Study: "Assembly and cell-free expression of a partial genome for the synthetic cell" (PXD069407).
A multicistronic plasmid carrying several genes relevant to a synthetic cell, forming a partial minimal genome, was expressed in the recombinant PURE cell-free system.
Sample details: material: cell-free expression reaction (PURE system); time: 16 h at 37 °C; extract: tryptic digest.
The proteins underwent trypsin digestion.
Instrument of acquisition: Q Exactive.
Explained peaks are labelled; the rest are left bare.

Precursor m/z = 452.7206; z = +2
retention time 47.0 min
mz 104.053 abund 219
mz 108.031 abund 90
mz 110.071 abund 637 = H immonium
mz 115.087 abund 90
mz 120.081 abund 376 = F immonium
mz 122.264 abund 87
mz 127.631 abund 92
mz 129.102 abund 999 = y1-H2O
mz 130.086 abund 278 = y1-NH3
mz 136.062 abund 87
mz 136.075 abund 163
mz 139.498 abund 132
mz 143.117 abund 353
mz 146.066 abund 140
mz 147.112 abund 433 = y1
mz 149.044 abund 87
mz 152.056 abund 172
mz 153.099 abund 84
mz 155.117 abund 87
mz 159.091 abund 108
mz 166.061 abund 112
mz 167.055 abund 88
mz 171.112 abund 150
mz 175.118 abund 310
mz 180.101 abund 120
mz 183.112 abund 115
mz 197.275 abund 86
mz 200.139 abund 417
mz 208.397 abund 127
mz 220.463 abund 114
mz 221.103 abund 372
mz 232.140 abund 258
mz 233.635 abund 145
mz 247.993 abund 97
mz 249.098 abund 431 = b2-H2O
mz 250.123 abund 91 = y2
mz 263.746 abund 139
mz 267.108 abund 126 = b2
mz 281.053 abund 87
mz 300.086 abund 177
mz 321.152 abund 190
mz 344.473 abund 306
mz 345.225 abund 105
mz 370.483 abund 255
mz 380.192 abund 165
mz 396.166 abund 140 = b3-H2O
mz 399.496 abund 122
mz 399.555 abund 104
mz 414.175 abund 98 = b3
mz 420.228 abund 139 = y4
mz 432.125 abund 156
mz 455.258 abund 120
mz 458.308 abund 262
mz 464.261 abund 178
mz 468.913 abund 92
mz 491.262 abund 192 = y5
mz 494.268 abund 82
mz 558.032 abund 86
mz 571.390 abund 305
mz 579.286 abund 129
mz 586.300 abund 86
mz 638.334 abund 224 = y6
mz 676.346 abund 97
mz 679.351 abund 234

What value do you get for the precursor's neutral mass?
Computed: 903.427 Da. Method: (m/z − 1.00728) × 2.

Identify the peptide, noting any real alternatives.
EHFAGLCK, 99%

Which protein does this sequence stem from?
Histidine--tRNA ligase (hisS, P60908, Escherichia coli), residues 235 to 242.

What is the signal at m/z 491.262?
Assignment for m/z 491.262: y5, i.e. the last 5 residues (AGLCK), charge 1+.